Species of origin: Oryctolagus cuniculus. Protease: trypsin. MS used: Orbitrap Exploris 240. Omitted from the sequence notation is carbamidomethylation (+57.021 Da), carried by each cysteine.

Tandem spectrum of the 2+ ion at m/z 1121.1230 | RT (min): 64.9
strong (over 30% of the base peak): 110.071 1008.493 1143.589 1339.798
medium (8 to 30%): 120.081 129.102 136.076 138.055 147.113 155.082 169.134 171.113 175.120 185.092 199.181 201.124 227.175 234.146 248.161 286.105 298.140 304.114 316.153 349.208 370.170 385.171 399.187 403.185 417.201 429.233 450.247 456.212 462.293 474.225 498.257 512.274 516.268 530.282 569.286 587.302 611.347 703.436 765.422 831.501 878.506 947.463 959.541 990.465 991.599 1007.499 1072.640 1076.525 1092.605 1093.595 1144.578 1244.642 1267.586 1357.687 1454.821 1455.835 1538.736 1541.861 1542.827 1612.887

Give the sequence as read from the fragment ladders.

The 2+ precursor at m/z 1121.1230 corresponds to a neutral mass of 2240.231 Da.

Beginning at water plus a proton (19.018), read the y ions from the C-terminus:
y1 147.113: +128.095 = K
y2 248.161: +101.048 = T
y3 349.208: +101.047 = T
y4 462.293: +113.085 = L/I
y6 703.436: +241.143 = a gap that could be L/I + Q
y7 831.501: +128.065 = Q
y8 959.541: +128.040 = Q
y9 1072.640: +113.099 = L/I
y? 1339.798: +267.158 = a gap that this step does not resolve
y? 1454.821: +115.023 = D
y? 1541.861: +87.040 = S
y? 1612.887: +71.026 = A
What remains between the final y ion and the whole peptide (MH+)? 628.35 = a gap that this step does not resolve

b-ion ladder, read starting at the N-terminus, from a single proton (1.007):
b2 227.175: +226.168 = tentatively L/I + L/I
b4 429.233: +202.058 = a gap that could be A + M, or D + S
b5 530.282: +101.049 = T

The complement of y 1612.887 lies 99.08 from b 530.282: V

Putting the steps together: <gap 226.168><gap 202.058>TVASD<gap 267.158>LQQ<gap 241.143>LTTK. This is not a full sequence. Leu and Ile weigh the same, so both are written L.

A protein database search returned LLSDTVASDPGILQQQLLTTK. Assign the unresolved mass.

226.168: LL, 226.168 by calculation
202.058: SD, 202.059 by calculation
267.158: PGI, 267.158 by calculation
241.143: QL, 241.143 by calculation
Total: 2240.226 Da calculated, 2240.231 Da from the precursor.

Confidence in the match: 99%
Peak assignments: 129.102 is y1-H2O; 147.113 is y1; 199.181 is a2; 227.175 is b2; 248.161 is y2; 286.105 is internal SDT-H2O; 298.140 is internal LSD-H2O; 304.114 is internal SDT; 316.153 is internal LSD; 349.208 is y3; 403.185 is internal SDTV; 417.201 is internal LSDT; 429.233 is b4; 462.293 is y4; 512.274 is b5-H2O; 530.282 is b5; 611.347 is b6-H2O; 703.436 is y6; 831.501 is y7; 959.541 is y8; 1072.640 is y9; 1339.798 is y12; 1454.821 is y13; 1455.835 is y13 isotope; 1541.861 is y14; 1612.887 is y15